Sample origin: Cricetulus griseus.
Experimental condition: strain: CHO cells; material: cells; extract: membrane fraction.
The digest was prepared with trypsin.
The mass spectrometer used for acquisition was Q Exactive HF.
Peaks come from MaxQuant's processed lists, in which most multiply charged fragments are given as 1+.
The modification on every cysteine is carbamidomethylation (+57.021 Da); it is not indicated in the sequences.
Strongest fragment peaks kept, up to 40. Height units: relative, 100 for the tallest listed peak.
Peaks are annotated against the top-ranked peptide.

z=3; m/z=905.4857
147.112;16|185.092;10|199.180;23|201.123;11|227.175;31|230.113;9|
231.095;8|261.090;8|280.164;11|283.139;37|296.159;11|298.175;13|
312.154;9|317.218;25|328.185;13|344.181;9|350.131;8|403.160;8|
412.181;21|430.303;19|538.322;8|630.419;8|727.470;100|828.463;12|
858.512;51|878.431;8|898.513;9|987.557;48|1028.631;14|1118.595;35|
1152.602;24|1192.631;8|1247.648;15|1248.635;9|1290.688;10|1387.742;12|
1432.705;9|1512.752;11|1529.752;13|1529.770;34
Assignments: 147.112 [y1]; 317.218 [y3]; 430.303 [y4]; 630.419 [y6]; 727.470 [y7]; 858.512 [y8]; 987.557 [y9]; 1118.595 [y10]; 1247.648 [y11]; 1432.705 [y13]; 1529.770 [y14]; 227.175 [b2]; 898.513 [b8]; 1512.752 [y14-NH3]; 538.322 [b5-H2O]; 199.180 [a2]; 185.092 [int. SP]; 201.123 [int. VT]; 230.113 [int. TQ]; 261.090 [int. EM]; 280.164 [int. PSL-H2O]; 283.139 [int. PGQ]; 298.175 [int. PSL]; 344.181 [int. TEL]; 412.181 [int. PGQE]
Candidate peptides:
- LLVTELTQLSSPGQEMEMPSLLGLK - 99%
Modifications: none
Formula: C119H204N28O39S2
Calculated mass: 2713.4282 Da
Cleavages seen: 13 of 24
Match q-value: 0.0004
Measured neutral mass: 2713.435 Da
Order taken from the database: V3-Q8, L9-S11, G13-Q14, S20-L21, G23-L24